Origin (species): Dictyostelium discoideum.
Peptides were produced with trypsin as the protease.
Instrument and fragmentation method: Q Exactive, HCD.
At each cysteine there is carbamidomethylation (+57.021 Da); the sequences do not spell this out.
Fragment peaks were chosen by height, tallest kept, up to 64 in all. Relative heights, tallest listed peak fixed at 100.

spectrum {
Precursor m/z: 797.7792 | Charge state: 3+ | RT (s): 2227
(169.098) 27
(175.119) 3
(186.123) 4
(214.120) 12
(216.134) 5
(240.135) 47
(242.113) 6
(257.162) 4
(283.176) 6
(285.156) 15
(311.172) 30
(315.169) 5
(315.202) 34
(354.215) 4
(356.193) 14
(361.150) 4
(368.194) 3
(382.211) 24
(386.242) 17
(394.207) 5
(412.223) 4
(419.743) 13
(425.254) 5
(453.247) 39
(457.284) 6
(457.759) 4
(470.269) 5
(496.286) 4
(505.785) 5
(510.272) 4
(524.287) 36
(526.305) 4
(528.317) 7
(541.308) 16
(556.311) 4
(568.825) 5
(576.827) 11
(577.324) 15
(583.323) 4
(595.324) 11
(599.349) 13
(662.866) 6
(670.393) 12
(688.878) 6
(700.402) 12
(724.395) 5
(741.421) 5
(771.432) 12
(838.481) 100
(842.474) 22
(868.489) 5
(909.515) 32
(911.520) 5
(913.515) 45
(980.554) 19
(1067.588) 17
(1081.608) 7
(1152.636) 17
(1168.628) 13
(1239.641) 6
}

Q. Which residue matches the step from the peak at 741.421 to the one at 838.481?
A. The distance between the peaks is 97.060, which fits the residue mass of proline (P), 97.053.

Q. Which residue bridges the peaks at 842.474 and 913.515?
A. They sit 71.041 apart, and that matches alanine (A) (residue mass 71.037).

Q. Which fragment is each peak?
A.
y4 386.242
y5 457.284
y6 528.317
y7 599.349
y8 670.393
y9 741.421
y10 838.481
y10++ 419.743
y11 909.515
y12 980.554
y13 1067.588
y14 1168.628
b2 216.134
b3 315.202
b8 700.402
b9 771.432
b10 842.474
b11 913.515
b12++ 505.785
b13 1081.608
b13++ 541.308
b14 1152.636
b14++ 576.827
b16++ 662.866
y9-NH3 724.395
b4-H2O 354.215
int(AP) 169.098
int(AAA) 214.120
int(AAP) 240.135
int(AAAA) 285.156
int(AAAP) 311.172
int(GSVA) 315.169
int(PAAAA) 382.211
int(PAAAT) 412.223
int(PAAAAA) 453.247
b14++ M+1 577.324

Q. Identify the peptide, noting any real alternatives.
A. SKVGSVAAAAAPAAATSAAPAAAAAAPAK (prob. 0.99)

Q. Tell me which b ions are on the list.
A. b2, b3, b8, b9, b10, b11, b12, b13, b14 and b16.

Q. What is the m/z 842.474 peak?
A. Assignment for m/z 842.474: b10, i.e. the first 10 residues (SKVGSVAAAA), charge 1+.

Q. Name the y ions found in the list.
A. y4, y5, y6, y7, y8, y9, y10, y11, y12, y13 and y14.